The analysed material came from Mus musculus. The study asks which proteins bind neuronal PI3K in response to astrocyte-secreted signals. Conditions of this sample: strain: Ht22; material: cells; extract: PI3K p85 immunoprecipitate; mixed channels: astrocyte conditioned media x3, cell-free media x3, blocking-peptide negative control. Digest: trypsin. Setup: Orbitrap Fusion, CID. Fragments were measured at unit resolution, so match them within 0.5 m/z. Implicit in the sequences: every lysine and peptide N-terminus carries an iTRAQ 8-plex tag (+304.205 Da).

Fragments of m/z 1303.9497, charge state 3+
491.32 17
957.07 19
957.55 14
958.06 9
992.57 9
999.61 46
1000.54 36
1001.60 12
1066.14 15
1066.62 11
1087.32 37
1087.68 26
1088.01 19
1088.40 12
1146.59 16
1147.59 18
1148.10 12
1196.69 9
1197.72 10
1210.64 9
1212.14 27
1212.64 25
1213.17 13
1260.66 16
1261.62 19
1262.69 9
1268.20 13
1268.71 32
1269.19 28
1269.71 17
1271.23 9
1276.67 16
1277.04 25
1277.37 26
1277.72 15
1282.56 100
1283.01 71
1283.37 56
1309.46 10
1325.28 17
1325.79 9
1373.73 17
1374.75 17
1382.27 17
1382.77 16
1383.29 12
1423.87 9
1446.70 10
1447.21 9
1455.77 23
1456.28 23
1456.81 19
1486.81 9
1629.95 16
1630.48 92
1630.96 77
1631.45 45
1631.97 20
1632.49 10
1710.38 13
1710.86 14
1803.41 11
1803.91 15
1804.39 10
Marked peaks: -
Ranking: unassigned
Precursor neutral mass: 3908.827 Da